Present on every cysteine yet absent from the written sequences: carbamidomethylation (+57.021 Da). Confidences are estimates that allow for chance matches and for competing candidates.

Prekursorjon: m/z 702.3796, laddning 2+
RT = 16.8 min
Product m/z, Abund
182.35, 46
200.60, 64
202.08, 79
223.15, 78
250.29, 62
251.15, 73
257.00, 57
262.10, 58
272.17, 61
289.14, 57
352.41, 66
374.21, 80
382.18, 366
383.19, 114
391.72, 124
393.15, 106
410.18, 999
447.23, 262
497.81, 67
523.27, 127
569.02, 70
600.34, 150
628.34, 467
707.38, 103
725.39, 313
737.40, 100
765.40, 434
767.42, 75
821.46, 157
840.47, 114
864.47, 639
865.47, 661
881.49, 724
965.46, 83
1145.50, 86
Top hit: NSAHIPPQRVER
Estimated confidence: 90%
Modifications: none
Monoisotopic mass: 1402.7429 Da
Precursor mass error: +1.2 ppm
Matched intensity: 54%
Bonds covered: 3 of 11
From protein: Flagellar attachment zone protein 1 conserved domain-containing protein (LMXM_25_1060, E9AXI5)
Residues: 777-788
Protein's organism: Leishmania mexicana
Order not fixed by the main ion series: N1-S2, A3-H4, P6-R12
Ions assigned:
b2 202.08
a4 382.18
b4-NH3 393.15
b4 410.18
b5 523.27
internal PPQRVE 707.38
y6-NH3 767.42
y7-NH3 864.47
y7-NH3+i 865.47
y7 881.49

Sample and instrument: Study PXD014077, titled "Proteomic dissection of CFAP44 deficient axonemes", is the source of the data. The sample was sourced from Leishmania mexicana MHOM/GT/2001/U1103. Recorded for this sample: strain: MHOM/GT/2001/U1103 Cas9 T7; material: flagellar skeletons (axonemes) of promastigotes; genotype: parental (Cas9 T7); extract: detergent- and salt-insoluble flagellar skeleton fraction. The sample was digested using trypsin. Precursors were fragmented using HCD; instrument: Q Exactive.